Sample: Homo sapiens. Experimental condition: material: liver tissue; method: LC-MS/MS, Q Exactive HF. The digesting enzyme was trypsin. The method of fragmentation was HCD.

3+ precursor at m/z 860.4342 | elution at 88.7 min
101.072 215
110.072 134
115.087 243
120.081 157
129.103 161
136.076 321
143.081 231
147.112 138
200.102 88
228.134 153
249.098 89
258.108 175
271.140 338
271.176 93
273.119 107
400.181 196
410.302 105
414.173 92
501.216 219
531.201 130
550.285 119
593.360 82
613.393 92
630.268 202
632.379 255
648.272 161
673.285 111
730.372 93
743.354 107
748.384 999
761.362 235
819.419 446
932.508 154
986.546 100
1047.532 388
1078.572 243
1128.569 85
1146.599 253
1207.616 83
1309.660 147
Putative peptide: (carb)-VQETGDIVISNAYVDLAPTSGTSAK (confidence 99%)
Mods: carbamylation on the N-terminus
Formula: C110H179N29O42
Calculated mass: 2578.2762 Da
Bond coverage: 12 of 24
Source protein: Peroxisomal multifunctional enzyme type 2 (HSD17B4, P51659)
Location: 590-614
Organism: Homo sapiens
Observed mass: 2578.281 Da
Explained peaks:
748.384 → y8
819.419 → y9
1047.532 → y11
271.140 → b2
136.076 → immonium Y
1146.599 → y12
115.087 → a1
143.081 → b1
101.072 → immonium Q
400.181 → b3
258.108 → internal QE
129.103 → y1-H2O
932.508 → y10
1309.660 → y13
147.112 → y1
550.285 → y6
673.285 → b6
273.119 → internal SNA
730.372 → y8-H2O